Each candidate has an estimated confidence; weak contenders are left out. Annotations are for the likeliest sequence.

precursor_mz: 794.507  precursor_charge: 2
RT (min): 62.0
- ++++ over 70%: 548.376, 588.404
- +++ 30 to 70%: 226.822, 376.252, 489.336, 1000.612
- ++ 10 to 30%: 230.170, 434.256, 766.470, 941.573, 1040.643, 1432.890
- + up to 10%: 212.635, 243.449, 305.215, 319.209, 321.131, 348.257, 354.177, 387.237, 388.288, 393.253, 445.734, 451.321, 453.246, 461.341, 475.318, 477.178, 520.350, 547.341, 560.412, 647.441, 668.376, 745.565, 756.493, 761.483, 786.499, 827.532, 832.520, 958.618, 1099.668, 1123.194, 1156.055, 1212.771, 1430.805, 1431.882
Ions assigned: 451.32 = y1; 548.38 = y2; 647.44 = y3; 761.48 = y4; 832.52 = y5; 1000.61 = y7; 1212.77 = y9; 376.25 = b1; 489.34 = b2; 588.40 = b3; 756.49 = b5; 827.53 = b6; 941.57 = b7; 1040.64 = b8; 348.26 = a1; 461.34 = a2; 560.41 = a3; 354.18 = PAAN internal; 453.25 = PAANV internal; 305.22 = cleaved tag
Assignment: (+304.21)-AIVPAANVPK(+304.21) [very high]
Modified residues: a TMTpro tag on the N-terminus and a TMTpro tag on K10; Calculated mass: 1587.0005 Da; Explained intensity: 69%; Backbone bonds with an ion: 8 of 9; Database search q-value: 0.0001; Observed mass: 1586.999 Da; Order not shown by the fragments: P4-A5

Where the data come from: The enzyme used for digestion was trypsin. Spectra from Orbitrap Fusion Lumos.